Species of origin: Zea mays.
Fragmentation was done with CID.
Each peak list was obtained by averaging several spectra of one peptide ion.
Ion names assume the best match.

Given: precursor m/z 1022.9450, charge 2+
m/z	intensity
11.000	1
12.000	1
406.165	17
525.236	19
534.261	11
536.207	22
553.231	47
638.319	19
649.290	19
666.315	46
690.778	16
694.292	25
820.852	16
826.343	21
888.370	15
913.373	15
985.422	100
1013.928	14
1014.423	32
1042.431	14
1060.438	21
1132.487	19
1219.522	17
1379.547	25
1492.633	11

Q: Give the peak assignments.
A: 534.261: y5; 694.292: y6 +C[Carbamidomethyl]; 888.370: y8 +GH; 985.422: y9 +P; 1132.487: y10 +F; 1219.522: y11 +S; 1379.547: y12 +C[Carbamidomethyl]; 1492.633: y13 +I; 406.165: b4; 553.231: b5 +F; 666.315: b6 +I; 826.343: b7 +C[Carbamidomethyl]; 913.373: b8 +S; 1060.438: b9 +F; 536.207: b5-NH3; 649.290: b6-NH3; 1042.431: b9-H2O; 525.236: a5; 638.319: a6; 1013.928: p-H2O++; 1014.423: p-NH3++

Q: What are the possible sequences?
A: GANYFIC[Carbamidomethyl]SFPGHC[Carbamidomethyl]QAGMK
Probability correct: 0.99
Competing matches: -